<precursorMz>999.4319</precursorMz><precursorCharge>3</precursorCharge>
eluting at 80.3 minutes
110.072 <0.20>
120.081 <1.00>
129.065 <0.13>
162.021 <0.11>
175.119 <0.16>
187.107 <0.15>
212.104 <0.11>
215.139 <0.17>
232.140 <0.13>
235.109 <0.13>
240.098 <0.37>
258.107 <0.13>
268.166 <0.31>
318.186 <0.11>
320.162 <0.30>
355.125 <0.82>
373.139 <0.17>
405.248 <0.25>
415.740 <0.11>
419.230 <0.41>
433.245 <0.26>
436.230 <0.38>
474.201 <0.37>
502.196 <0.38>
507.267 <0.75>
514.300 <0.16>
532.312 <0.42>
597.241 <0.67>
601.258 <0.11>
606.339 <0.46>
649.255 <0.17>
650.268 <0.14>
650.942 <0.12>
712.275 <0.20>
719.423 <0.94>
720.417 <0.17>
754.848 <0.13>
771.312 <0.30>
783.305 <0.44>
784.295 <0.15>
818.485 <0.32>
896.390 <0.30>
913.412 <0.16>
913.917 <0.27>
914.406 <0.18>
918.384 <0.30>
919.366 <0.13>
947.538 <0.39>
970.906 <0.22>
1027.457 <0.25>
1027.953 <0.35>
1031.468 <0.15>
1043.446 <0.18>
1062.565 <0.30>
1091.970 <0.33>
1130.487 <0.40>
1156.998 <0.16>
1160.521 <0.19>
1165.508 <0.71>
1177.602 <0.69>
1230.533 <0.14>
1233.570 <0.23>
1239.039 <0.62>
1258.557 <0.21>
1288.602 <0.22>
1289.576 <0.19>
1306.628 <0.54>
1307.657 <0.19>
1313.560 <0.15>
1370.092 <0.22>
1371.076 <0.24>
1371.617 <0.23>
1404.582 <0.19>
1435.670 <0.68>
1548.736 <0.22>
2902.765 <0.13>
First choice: EQDFFFELDAMDHLQSFIADC[+47.9847]DRR (85%)
Chemical formula: C129H186N34O45S2; Precursor mass error: -0.5 ppm; Bonds covered: 18 of 23; Species: Homo sapiens
Annotated peaks: 110.072 imm. H; 120.081 imm. F; 175.119 y1; 235.109 internal SF; 240.098 b2-18; 258.107 b2; 355.125 b3-18; 373.139 b3; 419.230 internal SFIA; 502.196 b4-18; 597.241 y4; 649.255 b5-18; 712.275 y5; 754.848 y12(2+); 783.305 y6; 896.390 y7; 913.412 y15(2+); 913.917 y15(2+) M+1; 970.906 y16(2+); 1027.457 y17(2+); 1027.953 y17(2+) M+1; 1043.446 y8; 1091.970 y18(2+); 1130.487 y9; 1156.998 y19-17(2+); 1165.508 y19(2+); 1230.533 y20-17(2+); 1239.039 y20(2+); 1258.557 y10; 1370.092 y22(2+); 1371.617 y11

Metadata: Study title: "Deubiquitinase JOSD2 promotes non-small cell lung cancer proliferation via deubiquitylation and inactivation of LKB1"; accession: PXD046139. The material is from Homo sapiens. Conditions of this sample: material: cell lysate affinity pull-down. The peptides result from digestion with trypsin. Fragmentation was carried out by HCD, with Q Exactive Plus as the instrument.